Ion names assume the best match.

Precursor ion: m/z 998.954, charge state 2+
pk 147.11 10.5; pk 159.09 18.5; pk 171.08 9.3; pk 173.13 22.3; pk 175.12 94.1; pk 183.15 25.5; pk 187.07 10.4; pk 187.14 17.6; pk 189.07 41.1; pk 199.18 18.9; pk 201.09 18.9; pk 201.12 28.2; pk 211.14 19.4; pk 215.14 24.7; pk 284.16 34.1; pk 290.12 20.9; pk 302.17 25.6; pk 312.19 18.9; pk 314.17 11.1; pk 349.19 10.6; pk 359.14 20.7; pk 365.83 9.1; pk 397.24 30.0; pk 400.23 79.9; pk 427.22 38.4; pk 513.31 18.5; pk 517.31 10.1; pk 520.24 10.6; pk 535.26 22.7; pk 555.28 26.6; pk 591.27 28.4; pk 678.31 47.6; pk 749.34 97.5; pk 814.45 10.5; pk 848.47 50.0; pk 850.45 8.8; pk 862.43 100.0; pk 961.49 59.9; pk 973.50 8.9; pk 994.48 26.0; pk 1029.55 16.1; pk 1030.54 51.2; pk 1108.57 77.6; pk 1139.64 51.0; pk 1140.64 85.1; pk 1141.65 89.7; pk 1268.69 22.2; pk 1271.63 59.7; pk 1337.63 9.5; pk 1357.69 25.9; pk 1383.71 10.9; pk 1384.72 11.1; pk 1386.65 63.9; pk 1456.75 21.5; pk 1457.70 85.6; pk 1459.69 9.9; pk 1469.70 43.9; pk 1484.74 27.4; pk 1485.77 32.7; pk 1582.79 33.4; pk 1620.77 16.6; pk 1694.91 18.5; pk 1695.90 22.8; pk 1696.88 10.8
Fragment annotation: 175.12 y1, 520.24 y4, 591.27 y5, 678.31 y6, 749.34 y7, 862.43 y8, 961.49 y9, 1108.57 y10, 1271.63 y11, 1386.65 y12, 1457.70 y13, 1620.77 y14, 189.07 b2, 290.12 b3, 359.14 b4-H2O
Likeliest peptide: GMTSYADYFVIASAETDR - 99%
Modified residues: none | Protein match: Ribosomal silencing factor RsfS (rsfS, Q1DCX4) | Residues: 35-52 | Taxon: Myxococcus xanthus | Observed mass: 1995.893 Da

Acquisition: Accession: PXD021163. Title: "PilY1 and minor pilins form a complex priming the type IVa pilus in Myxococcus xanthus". Organism(s): Myxococcus xanthus DK 1622. The sample: strain: DK1622 derivative. For digestion, trypsin was used. MS used: Q Exactive.